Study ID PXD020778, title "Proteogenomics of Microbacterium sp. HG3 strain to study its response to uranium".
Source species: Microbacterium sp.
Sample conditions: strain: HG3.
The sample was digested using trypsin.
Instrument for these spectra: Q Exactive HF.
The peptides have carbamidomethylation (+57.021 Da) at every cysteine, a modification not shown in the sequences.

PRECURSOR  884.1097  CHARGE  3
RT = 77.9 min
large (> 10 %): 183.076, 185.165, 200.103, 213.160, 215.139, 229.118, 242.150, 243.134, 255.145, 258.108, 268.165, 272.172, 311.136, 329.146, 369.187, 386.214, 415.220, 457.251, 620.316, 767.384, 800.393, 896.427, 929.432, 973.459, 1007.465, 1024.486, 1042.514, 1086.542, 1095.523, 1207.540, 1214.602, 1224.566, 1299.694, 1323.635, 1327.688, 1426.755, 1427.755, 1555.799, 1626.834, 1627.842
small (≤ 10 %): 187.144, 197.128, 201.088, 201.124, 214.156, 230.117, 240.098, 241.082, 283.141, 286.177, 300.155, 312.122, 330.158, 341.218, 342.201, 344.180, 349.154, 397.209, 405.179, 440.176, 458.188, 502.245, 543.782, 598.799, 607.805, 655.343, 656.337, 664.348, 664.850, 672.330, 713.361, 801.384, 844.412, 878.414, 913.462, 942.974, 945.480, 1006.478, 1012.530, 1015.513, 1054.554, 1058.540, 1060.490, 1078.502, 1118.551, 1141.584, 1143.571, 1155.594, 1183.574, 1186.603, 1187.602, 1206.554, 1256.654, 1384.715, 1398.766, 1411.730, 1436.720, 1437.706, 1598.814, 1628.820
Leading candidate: ATLESGERELQLVEAQEFYANPR
Reliability: high, 99%
Elemental formula: C115H180N32O40; Monoisotopic mass: 2649.3035 Da; Mass error: +1.4 ppm; Intensity explained: 89%; Bonds covered: 16 of 22; Precursor neutral mass: 2649.307 Da
Peak identities:
272.172 y2
386.214 y3
457.251 y4
620.316 y5
767.384 y6
896.427 y7
1024.486 y8
1095.523 y9
1224.566 y10
1323.635 y11
1436.720 y12
1118.551 y19^2+
286.177 b3
415.220 b4
844.412 b8
973.459 b9
1086.542 b10
1214.602 b11
607.805 b11^2+
1327.688 b12
664.348 b12^2+
1426.755 b13
1555.799 b14
1626.834 b15
255.145 y2-NH3
369.187 y3-NH3
878.414 y7-H2O
1006.478 y8-H2O
1007.465 y8-NH3
1078.502 y9-NH3
1206.554 y10-H2O
1207.540 y10-NH3
268.165 b3-H2O
397.209 b4-H2O
598.799 b11-H2O^2+
655.343 b12-H2O^2+
1186.603 a11
1299.694 a12
1398.766 a13
183.076 internal EA-H2O
185.165 internal LV-CO
187.144 internal TL-CO
197.128 internal TL-H2O
200.103 internal AQ
201.088 internal EA
201.124 internal VE-CO
213.160 internal LV
214.156 internal LQ-CO
215.139 internal TL
229.118 internal VE
240.098 internal QE-H2O
242.150 internal LQ
243.134 internal LE
258.108 internal QE
283.141 internal ANP
300.155 internal VEA
311.136 internal EAQ-H2O
329.146 internal EAQ
341.218 internal QLV
342.201 internal LVE
344.180 internal TLE
405.179 internal QEF
458.188 internal EAQE
664.850 b12^2+ isotope
1187.602 a11 isotope
1427.755 b13 isotope
1627.842 b15 isotope